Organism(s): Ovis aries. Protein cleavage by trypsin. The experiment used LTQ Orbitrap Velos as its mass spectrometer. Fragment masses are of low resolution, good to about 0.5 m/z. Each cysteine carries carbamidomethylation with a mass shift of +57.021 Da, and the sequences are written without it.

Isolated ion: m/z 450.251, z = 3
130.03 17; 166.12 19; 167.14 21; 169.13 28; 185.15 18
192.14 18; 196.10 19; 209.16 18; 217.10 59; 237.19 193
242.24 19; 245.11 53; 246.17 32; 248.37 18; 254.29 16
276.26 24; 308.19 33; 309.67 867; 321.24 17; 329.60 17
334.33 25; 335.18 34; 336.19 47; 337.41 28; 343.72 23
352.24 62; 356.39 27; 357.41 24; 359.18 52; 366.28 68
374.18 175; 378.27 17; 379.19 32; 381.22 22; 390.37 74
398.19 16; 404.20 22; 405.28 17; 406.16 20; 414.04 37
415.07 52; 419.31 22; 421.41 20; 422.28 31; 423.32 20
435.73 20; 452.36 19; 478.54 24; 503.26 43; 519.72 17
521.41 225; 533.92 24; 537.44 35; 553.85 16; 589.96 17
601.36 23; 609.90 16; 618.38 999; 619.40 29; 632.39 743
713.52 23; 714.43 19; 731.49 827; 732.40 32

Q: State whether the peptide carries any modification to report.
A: Modifications to report: none.

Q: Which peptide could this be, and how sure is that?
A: KNIFEVPFQAR
Probability correct: 99%

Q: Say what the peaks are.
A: y(5) at 618.38 | y(5) 2+ at 309.67 | b(6) at 731.49 | b(5) at 632.39 | y(4) at 521.41 | y(3) at 374.18 | b(6) 2+ at 366.28 | b(6) 13C at 732.40 | y(5) 13C at 619.40